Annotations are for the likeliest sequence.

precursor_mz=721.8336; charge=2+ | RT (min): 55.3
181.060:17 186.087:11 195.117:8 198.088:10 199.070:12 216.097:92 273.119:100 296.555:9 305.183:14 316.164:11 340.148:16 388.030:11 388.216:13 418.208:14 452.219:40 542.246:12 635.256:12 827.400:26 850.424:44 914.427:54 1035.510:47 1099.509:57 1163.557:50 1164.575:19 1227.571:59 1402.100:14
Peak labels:
186.087	int. QG
198.088	b2-H2O
199.070	b2-NH3
216.097	b2
273.119	b3
305.183	y3
388.216	y4-CH4SO
452.219	y4
827.400	y7
914.427	y8
1035.510	y10-CH4SO
1099.509	y10
1227.571	y12
First choice: SQGAGQSFEVM[Oxidation]ASK, probability 0.99
Modifications: oxidation on M11; Chemical formula: C59H95N17O23S; Error: +1.3 ppm; Share of listed intensity explained: 69%; Cleavages seen: 7 of 13; Taxon: Bdellovibrio bacteriovorus; Order not shown by the fragments: S1-Q2, G5-Q6, F8-V10, A12-K14

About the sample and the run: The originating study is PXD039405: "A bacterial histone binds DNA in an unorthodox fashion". The sample: organism: Bdellovibrio bacteriovorus; material: cells; extract: whole cell extract; method: Q Exactive, HCD, 120 min gradient. The peptides result from digestion with trypsin. Spectra were acquired by HCD fragmentation.